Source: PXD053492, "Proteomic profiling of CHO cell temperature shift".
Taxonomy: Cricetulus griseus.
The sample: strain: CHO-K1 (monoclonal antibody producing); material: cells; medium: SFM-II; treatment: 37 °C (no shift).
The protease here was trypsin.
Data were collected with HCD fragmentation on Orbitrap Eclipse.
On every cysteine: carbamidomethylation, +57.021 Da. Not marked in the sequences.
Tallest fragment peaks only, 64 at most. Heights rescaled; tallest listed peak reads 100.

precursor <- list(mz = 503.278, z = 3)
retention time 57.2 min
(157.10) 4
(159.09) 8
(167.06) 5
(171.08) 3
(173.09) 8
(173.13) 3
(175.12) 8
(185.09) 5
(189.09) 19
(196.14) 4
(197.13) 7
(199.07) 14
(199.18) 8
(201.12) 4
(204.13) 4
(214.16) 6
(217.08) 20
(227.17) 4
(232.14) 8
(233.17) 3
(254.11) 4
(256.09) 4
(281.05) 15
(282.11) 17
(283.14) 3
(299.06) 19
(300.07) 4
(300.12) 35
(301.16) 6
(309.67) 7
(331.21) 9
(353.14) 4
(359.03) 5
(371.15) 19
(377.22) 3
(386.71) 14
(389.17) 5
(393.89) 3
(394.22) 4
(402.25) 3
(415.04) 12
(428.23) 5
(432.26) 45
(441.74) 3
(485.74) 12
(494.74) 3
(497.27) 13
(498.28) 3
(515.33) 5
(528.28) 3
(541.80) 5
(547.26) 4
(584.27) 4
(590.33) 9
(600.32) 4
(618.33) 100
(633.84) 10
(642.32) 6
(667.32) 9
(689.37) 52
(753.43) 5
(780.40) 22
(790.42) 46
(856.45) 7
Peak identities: 497.27 is p-H2O+++ | 633.84 is y11++ | 590.33 is y10++ | 175.12 is y1+ | 214.16 is a2+ | 541.80 is y9++ | 515.33 is y4+ | 753.43 is y6+ | 394.22 is y10+++ M+1 | 441.74 is y7++ | 402.25 is y3+ | 393.89 is y10+++ | 498.28 is y8++ | 377.22 is y6++
Top candidate: QISPSLETHLVQR
Posterior probability: 0.90
Modified residues: none | Explained intensity: 11% | Bond coverage: 9 of 12 | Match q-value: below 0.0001 | Stretches of unproven order: Q1-I2, T8-H9, V11-Q12
Looks chimeric with: DTTAWTVGR (2+, m/z 503.75): 217.08 is b2+ | 232.14 is y2+ | 331.21 is y3+ | 389.17 is b4+ | 432.26 is y4+ | 618.33 is y5+ | 689.37 is y6+ | 790.42 is y7+